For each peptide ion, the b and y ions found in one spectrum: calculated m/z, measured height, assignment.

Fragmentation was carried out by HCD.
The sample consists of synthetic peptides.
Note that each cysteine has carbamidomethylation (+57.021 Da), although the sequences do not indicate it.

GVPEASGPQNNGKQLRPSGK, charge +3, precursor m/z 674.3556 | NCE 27
• 157.097 Th / 9 [b2]
• 712.392 Th / 9 [y13^2]
• 740.903 Th / 27 [y14^2]
• 784.419 Th / 45 [y15^2]
• 819.937 Th / 82 [y16^2]
• 884.458 Th / 27 [y17^2]
• 932.985 Th / 100 [y18^2]

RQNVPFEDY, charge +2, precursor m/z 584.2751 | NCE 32
• 182.081 Th / 53 [y1]
• 249.643 Th / 5 [b4^2]
• 285.167 Th / 3 [b2]
• 297.108 Th / 32 [y2]
• 298.169 Th / 3 [b5^2]
• 399.210 Th / 23 [b3]
• 426.151 Th / 3 [y3]
• 498.278 Th / 100 [b4]
• 573.219 Th / 2 [y4]
• 595.331 Th / 2 [b5]
• 670.272 Th / 19 [y5]
• 742.399 Th / 29 [b6]
• 871.442 Th / 42 [b7]
• 986.469 Th / 34 [b8]

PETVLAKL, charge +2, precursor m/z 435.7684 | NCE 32
• 132.102 Th / 55 [y1]
• 227.103 Th / 72 [b2]
• 260.197 Th / 100 [y2]
• 328.150 Th / 59 [b3]
• 331.234 Th / 36 [y3]
• 370.221 Th / 3 [b7^2]
• 387.242 Th / 3 [y7^2]
• 427.219 Th / 37 [b4]
• 444.318 Th / 25 [y4]
• 540.303 Th / 20 [b5]
• 543.386 Th / 10 [y5]
• 644.434 Th / 28 [y6]
• 773.477 Th / 20 [y7]

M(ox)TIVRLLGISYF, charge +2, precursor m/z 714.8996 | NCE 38
• 166.086 Th / 100 [y1]
• 249.090 Th / 51 [b2]
• 329.150 Th / 69 [y2]
• 362.174 Th / 28 [b3]
• 365.718 Th / 12 [b6^2]
• 416.182 Th / 2 [y3]
• 422.260 Th / 3 [b7^2]
• 450.770 Th / 10 [b8^2]
• 461.243 Th / 3 [b4]
• 617.344 Th / 22 [b5]
• 730.428 Th / 15 [b6]
• 843.512 Th / 23 [b7]
• 900.534 Th / 73 [b8]
• 968.556 Th / 11 [y8]
• 1013.618 Th / 33 [b9]
• 1067.625 Th / 19 [y9]
• 1100.650 Th / 32 [b10]
• 1180.709 Th / 14 [y10]
• 1263.713 Th / 3 [b11]
• 1281.757 Th / 3 [y11]